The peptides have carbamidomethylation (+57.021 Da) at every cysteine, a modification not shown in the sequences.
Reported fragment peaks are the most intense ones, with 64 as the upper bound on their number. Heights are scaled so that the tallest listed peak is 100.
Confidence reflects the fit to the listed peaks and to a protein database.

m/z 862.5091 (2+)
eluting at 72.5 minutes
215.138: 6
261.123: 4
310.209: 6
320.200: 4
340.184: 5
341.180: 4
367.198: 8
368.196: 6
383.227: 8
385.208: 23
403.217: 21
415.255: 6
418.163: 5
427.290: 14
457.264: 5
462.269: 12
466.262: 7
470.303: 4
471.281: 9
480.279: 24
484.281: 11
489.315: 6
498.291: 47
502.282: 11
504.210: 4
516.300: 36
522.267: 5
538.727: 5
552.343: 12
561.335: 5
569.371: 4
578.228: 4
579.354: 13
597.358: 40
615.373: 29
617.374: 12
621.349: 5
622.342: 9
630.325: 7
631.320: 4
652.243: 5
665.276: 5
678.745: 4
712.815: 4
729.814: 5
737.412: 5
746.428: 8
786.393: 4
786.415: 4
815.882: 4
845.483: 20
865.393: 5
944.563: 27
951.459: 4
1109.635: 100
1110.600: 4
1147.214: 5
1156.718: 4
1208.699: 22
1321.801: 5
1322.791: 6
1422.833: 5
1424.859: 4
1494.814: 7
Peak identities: {"y10": 1109.64, "b5-H2O": 498.29, "b6-H2O": 597.36, "b5": 516.30, "b6": 615.37, "b4-H2O": 385.21, "y11": 1208.70, "b4": 403.22, "int. LTLV": 427.29, "int. PLLGVH": 617.37, "y5": 630.33, "int. TL": 215.14, "y13": 1422.83, "y12": 1321.80, "y7": 786.42}
Candidate sequences:
1. STLTLVPLLGVHEVVF (90%)
PTMs: none | Mass error: +6.7 ppm | Intensity explained: 52% | Cleavages seen: 6 of 15 | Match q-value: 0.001 | Source protein: Gastric inhibitory polypeptide receptor (GIPR, P48546) | Organism: Homo sapiens | Neutral mass: 1723.004 Da | Stretches of unproven order: S1-L3, P7-L9, G10-V11, H12-F16

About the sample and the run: Taxon: Homo sapiens. Conditions of this sample: strain: FreeStyle 293-F; material: cells; treatment: GIP (1-42); dose: 1 µM; time: 10 min. Proteins were proteolysed with trypsin.